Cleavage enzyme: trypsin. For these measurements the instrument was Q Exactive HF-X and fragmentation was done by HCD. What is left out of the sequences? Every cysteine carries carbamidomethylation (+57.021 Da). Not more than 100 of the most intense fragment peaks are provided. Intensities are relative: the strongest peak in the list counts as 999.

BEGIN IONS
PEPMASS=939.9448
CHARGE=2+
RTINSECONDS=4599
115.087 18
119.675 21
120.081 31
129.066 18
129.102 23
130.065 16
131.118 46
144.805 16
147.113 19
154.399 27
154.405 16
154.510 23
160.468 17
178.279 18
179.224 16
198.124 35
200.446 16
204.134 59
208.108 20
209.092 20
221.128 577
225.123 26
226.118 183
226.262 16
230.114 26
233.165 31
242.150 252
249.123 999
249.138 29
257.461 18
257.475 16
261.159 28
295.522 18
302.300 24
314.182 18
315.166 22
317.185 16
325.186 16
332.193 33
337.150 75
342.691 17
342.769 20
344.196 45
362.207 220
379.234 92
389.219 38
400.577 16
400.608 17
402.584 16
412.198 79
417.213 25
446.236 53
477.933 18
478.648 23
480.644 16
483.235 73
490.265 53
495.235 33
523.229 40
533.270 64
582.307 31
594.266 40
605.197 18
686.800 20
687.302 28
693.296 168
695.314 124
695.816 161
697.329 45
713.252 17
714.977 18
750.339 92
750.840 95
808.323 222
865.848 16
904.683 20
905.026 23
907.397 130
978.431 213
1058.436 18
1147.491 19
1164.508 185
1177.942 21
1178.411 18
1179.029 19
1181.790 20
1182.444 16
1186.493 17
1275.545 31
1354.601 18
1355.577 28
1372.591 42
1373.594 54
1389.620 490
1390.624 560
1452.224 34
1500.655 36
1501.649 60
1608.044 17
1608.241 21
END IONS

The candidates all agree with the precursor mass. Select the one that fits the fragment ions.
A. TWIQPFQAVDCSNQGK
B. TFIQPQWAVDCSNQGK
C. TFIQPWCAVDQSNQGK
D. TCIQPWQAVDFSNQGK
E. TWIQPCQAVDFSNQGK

The answer is B. Ion matches (b and y): 9 for A, 15 for B, 10 for C, 6 for D and 6 for E.

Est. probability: 99%
Fragment annotation:
mz,ion
249.123,b2
221.128,a2
1390.624,y12 iso1
1389.620,y12
242.150,IQ internal
808.323,y7
362.207,b3
978.431,y9
1164.508,y10
226.118,QP internal
693.296,y6
695.816,y12^2+ iso1
907.397,y8
695.314,y12^2+
750.840,y13-H2O^2+ iso1
750.339,y13-H2O^2+
412.198,PQW internal
483.235,PQWA internal
533.270,y5
1501.649,y13-NH3 iso1
204.134,y2
1373.594,y12-NH3 iso1
446.236,y4
490.265,b4
697.329,PQWAVD internal
344.196,b3-H2O
1372.591,y12-NH3
389.219,FIQ internal
1500.655,y13-NH3
198.124,QP-CO internal
332.193,y3
1275.545,y11-NH3
120.081,immonium F
233.165,FI-CO internal
582.307,PQWAV internal
261.159,FI internal
687.302,y12-NH3^2+ iso1
129.102,y1-H2O
315.166,y3-NH3
686.800,y12-NH3^2+
147.113,y1
1147.491,y10-NH3
314.182,y3-H2O